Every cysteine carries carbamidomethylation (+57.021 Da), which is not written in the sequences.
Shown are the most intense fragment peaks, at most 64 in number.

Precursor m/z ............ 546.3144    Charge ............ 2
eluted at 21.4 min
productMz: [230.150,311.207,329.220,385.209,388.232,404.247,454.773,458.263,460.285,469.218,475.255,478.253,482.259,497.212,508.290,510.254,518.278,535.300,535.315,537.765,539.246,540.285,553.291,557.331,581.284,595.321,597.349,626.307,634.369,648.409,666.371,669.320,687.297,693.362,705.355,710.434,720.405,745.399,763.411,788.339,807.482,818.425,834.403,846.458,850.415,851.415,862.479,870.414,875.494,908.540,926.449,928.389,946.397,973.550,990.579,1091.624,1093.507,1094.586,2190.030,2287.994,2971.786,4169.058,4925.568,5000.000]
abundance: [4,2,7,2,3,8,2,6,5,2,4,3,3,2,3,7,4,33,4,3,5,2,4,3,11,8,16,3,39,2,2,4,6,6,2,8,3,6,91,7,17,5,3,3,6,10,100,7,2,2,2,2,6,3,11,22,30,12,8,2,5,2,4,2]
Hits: {"TKVEVFVNR": "firm, 99%"}
Modified residues: none; Formula: C49H82N14O14; Theoretical neutral mass: 1090.6135 Da; Error: +0.7 ppm; Backbone bonds with an ion: 6 of 8; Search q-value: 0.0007; Neutral mass: 1090.614 Da; Order taken from the database: V7-R9
Matched peaks:
ion	m/z
y(7)	862.479
y(6)	763.411
y(5)	634.369
y(4)	535.300
parent	1091.624
y(8)	990.579
b(3)	329.220
y(6)-18	745.399
b(4)	458.263
int VEVF	475.255
b(2)	230.150
y(4)-17	518.278
y(3)	388.232
y(8)-17	973.550
b(5)	557.331
b(3)-18	311.207

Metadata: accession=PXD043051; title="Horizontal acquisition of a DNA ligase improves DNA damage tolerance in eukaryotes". Sample: Adineta vaga. Sample details: material: whole animal soluble protein extract. The digesting enzyme was trypsin. The instrument in this experiment was timsTOF Pro.